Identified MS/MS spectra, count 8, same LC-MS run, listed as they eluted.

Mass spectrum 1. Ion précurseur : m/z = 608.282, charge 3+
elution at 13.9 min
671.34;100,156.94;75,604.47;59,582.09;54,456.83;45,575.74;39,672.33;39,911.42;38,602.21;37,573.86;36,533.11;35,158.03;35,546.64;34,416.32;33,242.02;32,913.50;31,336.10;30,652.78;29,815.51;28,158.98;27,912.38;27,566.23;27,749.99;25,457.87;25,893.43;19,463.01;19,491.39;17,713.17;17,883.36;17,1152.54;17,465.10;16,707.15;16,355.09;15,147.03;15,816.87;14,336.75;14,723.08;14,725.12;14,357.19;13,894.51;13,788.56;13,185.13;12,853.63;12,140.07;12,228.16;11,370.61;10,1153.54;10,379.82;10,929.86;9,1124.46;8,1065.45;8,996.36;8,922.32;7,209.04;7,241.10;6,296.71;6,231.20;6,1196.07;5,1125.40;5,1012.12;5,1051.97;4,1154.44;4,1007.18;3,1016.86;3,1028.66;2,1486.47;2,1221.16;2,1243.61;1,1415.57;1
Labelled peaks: {"209.04": "y4^2", "336.10": "y7^2", "379.82": "y8^2", "416.32": "y4", "456.83": "y10^2", "491.39": "y11-H2O^2", "533.11": "b11^2", "602.21": "prec-H2O^3", "671.34": "y7", "672.33": "y7 isotope", "815.51": "y9", "893.43": "b9-H2O", "894.51": "b9-H2O isotope", "911.42": "b9", "1065.45": "b11", "1152.54": "b12", "1153.54": "b12 isotope"}
Candidate peptides:
  SGERSGYSSPGSPGTPGSR: highly likely
Formula: C73H115N25O30
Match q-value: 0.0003
Protein: Microtubule-associated protein tau (Mapt, P10637)

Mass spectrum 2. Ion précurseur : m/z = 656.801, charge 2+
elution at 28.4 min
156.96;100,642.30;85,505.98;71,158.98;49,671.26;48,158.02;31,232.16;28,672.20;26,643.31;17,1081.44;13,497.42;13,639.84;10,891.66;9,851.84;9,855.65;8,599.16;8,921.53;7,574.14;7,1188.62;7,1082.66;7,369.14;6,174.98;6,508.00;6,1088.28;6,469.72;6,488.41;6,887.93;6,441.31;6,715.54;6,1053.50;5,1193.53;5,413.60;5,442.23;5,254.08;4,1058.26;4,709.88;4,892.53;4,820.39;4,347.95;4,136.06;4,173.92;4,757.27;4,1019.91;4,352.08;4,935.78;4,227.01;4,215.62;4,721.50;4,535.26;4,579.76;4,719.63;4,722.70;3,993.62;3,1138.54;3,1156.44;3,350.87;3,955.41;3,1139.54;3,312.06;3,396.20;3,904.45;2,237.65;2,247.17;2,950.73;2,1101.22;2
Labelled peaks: {"156.96": "y1-H2O", "173.92": "b1", "174.98": "y1", "232.16": "y2", "505.98": "y9^2", "642.30": "y6", "643.31": "y6 isotope", "671.26": "b5", "672.20": "b5 isotope", "757.27": "y7", "1053.50": "a9", "1081.44": "b9", "1138.54": "b10"}
Candidate peptides:
  (ac)-MEPRDPSPEGR: almost certain
Formula: C53H85N17O20S
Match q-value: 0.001
Protein: Diacylglycerol kinase zeta (Dgkz, Q80UP3)

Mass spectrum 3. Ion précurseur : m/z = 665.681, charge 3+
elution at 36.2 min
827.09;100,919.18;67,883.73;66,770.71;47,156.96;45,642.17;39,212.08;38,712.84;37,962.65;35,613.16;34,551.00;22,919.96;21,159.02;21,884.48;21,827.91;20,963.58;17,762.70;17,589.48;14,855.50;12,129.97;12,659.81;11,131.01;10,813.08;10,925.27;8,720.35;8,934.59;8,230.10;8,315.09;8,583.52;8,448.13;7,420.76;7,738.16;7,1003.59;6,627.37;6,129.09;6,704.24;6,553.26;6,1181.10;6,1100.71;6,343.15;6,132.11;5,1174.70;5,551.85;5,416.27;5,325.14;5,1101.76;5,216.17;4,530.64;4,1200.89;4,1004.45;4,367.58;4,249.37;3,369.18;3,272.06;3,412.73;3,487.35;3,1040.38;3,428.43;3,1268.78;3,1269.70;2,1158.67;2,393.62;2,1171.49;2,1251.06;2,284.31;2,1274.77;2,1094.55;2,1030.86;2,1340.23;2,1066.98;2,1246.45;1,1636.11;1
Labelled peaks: {"129.09": "y1-H2O", "129.97": "y1-NH3", "159.02": "b2", "212.08": "b3-H2O", "216.17": "y2-H2O", "230.10": "b3", "325.14": "b4-H2O", "343.15": "b4", "412.73": "b8^2", "420.76": "y7^2", "448.13": "b9^2", "551.00": "y9^2", "553.26": "b6-H2O", "589.48": "y15^3", "613.16": "y16^3", "642.17": "y17^3", "659.81": "prec-H2O^3", "712.84": "y12^2", "770.71": "y13^2", "827.09": "y14^2", "883.73": "y15^2", "919.18": "y16^2", "925.27": "b17^2", "962.65": "y17^2", "1003.59": "y8", "1004.45": "y8 isotope", "1100.71": "y9", "1101.76": "y9 isotope", "1171.49": "y10", "1268.78": "y11", "1269.70": "y11 isotope"}
Candidate peptides:
  ASALIDRPAPYFERSSSK: almost certain
Formula: C88H139N25O28
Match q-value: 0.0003

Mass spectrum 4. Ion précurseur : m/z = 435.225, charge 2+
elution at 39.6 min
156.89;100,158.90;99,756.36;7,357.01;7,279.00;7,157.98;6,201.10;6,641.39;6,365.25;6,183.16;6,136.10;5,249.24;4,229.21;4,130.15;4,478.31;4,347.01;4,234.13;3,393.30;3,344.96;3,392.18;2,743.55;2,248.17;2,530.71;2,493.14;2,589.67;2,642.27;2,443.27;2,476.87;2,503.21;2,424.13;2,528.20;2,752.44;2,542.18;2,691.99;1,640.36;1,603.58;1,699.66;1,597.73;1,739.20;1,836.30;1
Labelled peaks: {"130.15": "y1-NH3", "136.10": "imm(Y)", "201.10": "a2", "229.21": "b2", "234.13": "y2", "365.25": "y3", "392.18": "b3", "478.31": "y4", "641.39": "y5", "642.27": "y5 isotope", "756.36": "y6"}
Candidate peptides:
  LDYLMSK: highly likely
Formula: C39H64N8O12S
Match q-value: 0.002
Protein: Ras-specific guanine nucleotide-releasing factor RalGPS1 (Ralgps1, A2AR50)

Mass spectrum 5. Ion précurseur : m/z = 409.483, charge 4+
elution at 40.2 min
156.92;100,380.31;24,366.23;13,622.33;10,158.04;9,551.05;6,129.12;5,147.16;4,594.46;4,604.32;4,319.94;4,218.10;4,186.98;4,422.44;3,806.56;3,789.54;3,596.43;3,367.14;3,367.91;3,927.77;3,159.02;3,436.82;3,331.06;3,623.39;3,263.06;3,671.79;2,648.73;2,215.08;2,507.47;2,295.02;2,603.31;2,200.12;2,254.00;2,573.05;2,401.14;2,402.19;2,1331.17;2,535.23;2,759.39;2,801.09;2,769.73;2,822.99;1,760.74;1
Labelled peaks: {"147.16": "y1", "218.10": "y2", "331.06": "y3", "380.31": "b6^2", "422.44": "b3", "436.82": "b7^2", "507.47": "y9^2", "551.05": "b9^2", "604.32": "b5-H2O", "622.33": "b5", "623.39": "b5 isotope", "759.39": "b6"}
Candidate peptides:
  RQHSIHIIDFGLAK: almost certain
Formula: C74H119N23O19
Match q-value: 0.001
Protein: Casein kinase I isoform gamma-2 (Csnk1g2, Q8BVP5)

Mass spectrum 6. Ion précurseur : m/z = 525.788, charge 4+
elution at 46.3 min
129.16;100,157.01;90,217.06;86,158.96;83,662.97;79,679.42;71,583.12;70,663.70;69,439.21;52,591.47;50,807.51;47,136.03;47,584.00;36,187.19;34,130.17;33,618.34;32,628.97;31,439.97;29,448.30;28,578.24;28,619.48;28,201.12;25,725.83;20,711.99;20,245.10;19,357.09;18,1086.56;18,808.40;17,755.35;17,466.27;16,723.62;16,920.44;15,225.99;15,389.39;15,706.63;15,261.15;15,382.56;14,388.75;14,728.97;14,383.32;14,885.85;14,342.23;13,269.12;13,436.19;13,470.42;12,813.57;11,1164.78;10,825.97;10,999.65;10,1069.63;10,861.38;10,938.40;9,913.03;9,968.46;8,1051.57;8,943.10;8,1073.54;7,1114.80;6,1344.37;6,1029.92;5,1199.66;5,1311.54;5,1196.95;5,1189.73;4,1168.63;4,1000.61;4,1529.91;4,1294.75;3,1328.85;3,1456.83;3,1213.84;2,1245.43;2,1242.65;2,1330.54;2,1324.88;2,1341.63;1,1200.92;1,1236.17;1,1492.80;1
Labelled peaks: {"129.16": "y1-H2O", "201.12": "b2", "261.15": "y2", "357.09": "y3-NH3 or y9-H2O^3", "591.47": "y15^3 or y10-H2O^2", "662.97": "y17^3", "728.97": "y12^2", "755.35": "b7-H2O", "885.85": "y15^2", "920.44": "b16^2", "968.46": "b17-H2O^2", "999.65": "y8", "1000.61": "y8 isotope", "1069.63": "y9-NH3", "1086.56": "y9", "1199.66": "y10", "1456.83": "y12"}
Candidate peptides:
  LSEGEKEQISEQLRVLNK: almost certain
Formula: C89H154N26O32
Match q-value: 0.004
Protein: Microtubule-actin cross-linking factor 1, isoforms 1/2/3/4 (Macf1, Q9QXZ0)

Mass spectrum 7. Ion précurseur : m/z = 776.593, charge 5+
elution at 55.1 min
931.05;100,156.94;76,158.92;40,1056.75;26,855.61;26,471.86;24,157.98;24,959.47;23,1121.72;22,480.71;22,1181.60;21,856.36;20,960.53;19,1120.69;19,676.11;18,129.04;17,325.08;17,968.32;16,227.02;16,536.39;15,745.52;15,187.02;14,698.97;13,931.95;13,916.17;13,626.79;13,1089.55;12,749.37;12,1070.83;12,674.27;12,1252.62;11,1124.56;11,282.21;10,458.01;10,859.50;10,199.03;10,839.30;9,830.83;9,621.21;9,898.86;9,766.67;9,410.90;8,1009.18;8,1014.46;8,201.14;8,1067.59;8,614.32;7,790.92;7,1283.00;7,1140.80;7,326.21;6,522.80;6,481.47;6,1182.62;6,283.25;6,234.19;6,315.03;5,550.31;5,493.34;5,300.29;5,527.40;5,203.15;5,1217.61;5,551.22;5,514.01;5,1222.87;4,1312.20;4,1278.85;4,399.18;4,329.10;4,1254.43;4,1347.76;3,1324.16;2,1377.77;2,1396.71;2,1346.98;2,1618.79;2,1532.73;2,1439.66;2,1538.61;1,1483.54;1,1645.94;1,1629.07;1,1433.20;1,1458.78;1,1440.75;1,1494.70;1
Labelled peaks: {"129.04": "y1-H2O", "234.19": "y2", "480.71": "b9^2 or y9^2", "527.40": "b5-H2O", "674.27": "b6", "745.52": "b7 or b21^3", "766.67": "y14^2", "855.61": "y24^3", "859.50": "b8", "898.86": "y25^3", "931.05": "y26^3", "959.47": "y9", "1089.55": "b10", "1120.69": "y21^2", "1217.61": "y11", "1283.00": "y24^2"}
Candidate peptides:
  KTEVSEANTEPEPVKPEGLVVNGKEEEPSVEEALSK: almost certain
Formula: C166H272N42O64
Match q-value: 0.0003
Protein: Beta-adducin (Add2, Q9QYB8)

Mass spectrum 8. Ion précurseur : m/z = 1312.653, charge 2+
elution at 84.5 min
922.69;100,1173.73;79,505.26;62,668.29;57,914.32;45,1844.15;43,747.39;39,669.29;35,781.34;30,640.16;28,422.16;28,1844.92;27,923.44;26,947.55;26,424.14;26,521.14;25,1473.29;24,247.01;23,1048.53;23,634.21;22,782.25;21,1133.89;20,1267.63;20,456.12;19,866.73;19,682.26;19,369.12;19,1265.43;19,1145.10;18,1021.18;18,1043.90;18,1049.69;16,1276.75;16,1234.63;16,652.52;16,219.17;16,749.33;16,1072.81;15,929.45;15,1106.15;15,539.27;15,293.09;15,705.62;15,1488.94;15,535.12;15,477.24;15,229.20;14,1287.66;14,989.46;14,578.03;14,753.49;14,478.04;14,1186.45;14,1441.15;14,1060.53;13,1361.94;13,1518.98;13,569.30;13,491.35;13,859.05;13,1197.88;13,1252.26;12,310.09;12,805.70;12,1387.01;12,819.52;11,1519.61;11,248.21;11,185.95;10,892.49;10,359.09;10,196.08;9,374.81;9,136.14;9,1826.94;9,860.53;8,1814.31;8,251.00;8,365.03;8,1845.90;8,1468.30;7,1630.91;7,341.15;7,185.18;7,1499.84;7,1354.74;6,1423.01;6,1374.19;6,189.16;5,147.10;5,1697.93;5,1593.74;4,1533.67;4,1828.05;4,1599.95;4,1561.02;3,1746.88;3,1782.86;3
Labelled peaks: {"136.14": "imm(Y)", "147.10": "y1", "219.17": "a2", "229.20": "b2-H2O", "247.01": "b2", "293.09": "y2-NH3", "310.09": "y2", "424.14": "y3", "477.24": "a4", "505.26": "b4", "668.29": "b5", "747.39": "y5", "781.34": "b6", "860.53": "y6", "922.69": "y15^2", "929.45": "y7-H2O", "947.55": "y7", "1048.53": "y8", "1049.69": "y8 isotope", "1060.53": "y17^2", "1499.84": "y12-H2O", "1826.94": "y15-NH3", "1828.05": "y15-NH3 isotope", "1844.15": "y15"}
Candidate peptides:
  FVEEYIPTQEIQVTSIHWNYK: almost certain
Formula: C123H178N28O36
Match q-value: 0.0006
Protein: Rab-like protein 6 (Rabl6, Q5U3K5)

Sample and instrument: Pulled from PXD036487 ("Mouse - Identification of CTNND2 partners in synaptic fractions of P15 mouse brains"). The sample material stems from Mus musculus. Recorded for this sample: strain: Swiss; material: brain synaptic membrane fraction; time: postnatal day 15. Protease for the digest: trypsin. Run on Orbitrap Fusion, fragmented with HCD. Expect fragment mass errors of up to 0.5 m/z.